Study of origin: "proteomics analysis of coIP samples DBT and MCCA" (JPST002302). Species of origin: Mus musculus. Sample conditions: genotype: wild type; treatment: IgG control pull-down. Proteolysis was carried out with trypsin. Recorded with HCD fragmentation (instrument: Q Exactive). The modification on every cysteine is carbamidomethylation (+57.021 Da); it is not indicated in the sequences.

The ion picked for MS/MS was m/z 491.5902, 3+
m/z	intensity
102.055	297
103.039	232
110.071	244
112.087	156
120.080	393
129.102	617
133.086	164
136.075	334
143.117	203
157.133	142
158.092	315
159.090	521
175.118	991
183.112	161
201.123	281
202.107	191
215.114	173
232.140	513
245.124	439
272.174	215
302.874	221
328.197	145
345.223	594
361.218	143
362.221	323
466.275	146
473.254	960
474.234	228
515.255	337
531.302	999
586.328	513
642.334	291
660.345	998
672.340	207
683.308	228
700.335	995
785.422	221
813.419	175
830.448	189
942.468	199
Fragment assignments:
| m/z | ion |
|---|---|
| 175.118 | y1 |
| 232.140 | y2 |
| 345.223 | y3 |
| 531.302 | y4 |
| 660.345 | y5 |
| 830.448 | y7 |
| 515.255 | b4 |
| 700.335 | b6 |
| 813.419 | b7 |
| 942.468 | b8 |
| 158.092 | y1-NH3 |
| 215.114 | y2-NH3 |
| 328.197 | y3-NH3 |
| 642.334 | y5-H2O |
| 683.308 | b6-NH3 |
| 672.340 | a6 |
| 785.422 | a7 |
| 102.055 | immonium E |
| 112.087 | immonium R-NH3 |
| 159.090 | immonium W |
Candidates:
#1 QRTEQGLEWIGR (confidence 99%)
Mods: none
Molecular formula: C63H101N21O20
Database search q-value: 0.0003
Observed mass: 1471.749 Da
Order not fixed by the main ion series: Q1-E4